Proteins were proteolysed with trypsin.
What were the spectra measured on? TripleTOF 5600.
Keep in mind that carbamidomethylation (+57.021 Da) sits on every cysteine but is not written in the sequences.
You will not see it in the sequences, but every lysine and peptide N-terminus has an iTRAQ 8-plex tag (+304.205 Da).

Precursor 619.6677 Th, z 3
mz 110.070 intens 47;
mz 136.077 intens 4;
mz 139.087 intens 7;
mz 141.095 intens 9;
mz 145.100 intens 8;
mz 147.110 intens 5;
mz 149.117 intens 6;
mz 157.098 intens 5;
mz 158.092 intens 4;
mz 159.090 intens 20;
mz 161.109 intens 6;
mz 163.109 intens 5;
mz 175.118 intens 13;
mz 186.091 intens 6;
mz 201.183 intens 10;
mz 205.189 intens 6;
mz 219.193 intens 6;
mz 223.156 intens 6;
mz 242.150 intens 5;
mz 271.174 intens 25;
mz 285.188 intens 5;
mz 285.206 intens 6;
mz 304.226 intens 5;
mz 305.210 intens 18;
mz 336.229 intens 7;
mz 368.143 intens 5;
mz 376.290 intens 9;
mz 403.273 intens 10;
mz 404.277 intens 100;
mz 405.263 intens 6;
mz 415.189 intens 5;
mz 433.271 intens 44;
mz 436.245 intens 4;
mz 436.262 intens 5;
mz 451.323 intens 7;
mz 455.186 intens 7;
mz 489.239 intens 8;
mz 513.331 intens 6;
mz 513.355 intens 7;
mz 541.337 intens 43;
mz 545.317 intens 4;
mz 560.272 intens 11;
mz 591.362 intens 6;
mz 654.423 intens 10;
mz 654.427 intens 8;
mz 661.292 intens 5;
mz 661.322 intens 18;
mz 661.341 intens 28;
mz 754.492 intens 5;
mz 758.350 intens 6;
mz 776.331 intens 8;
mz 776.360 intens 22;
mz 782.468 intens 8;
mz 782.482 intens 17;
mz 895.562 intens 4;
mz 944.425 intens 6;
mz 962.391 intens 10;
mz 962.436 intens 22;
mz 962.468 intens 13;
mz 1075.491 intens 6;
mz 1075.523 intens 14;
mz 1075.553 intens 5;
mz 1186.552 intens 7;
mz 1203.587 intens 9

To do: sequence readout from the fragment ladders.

Precursor at m/z 619.6677 and 3+, hence neutral mass 1855.981 Da.

y-ion ladder, read starting at the C-terminus, from H2O plus a proton (19.018):
y1 175.118: +156.100 = R
y? 489.239: +314.121 = maybe Q + W; order not shown
y? 560.272: +71.033 = A
y? 661.322: +101.050 = T
y? 776.360: +115.038 = D
y? 962.436: +186.076 = W
y? 1075.523: +113.087 = L/I
y? 1203.587: +128.064 = Q
From the last y ion to the whole peptide (MH+): 653.40 = an unread stretch

b ladder (N-terminus first), start = proton (1.007):
b1 404.277: +403.270 = V with the terminal +304.21
b2 541.337: +137.060 = H
b3 654.423: +113.086 = L/I
b4 782.482: +128.059 = Q
b5 895.562: +113.080 = L/I

The steps fix VHLQLWDTA<314.121>R, where a mass stands for residues that they leave open. Any L could be I.

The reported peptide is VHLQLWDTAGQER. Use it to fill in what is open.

- GQE: calculated 314.123, observed 314.121
Peptide mass: 1855.985 Da (calculated).

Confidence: confident, 99%
Marked peaks:
mz,ion
175.12,y1
489.24,y4
560.27,y5
661.32,y6
776.36,y7
962.44,y8
1075.52,y9
1203.59,y10
404.28,b1
541.34,b2
271.17,b2^2
654.42,b3
782.48,b4
895.56,b5
158.09,y1-NH3
415.19,y3-NH3
758.35,y7-H2O
944.43,y8-H2O
1186.55,y10-NH3
376.29,a1
513.36,a2
242.15,internal-LQ
110.07,H immonium
159.09,W immonium
305.21,whole tag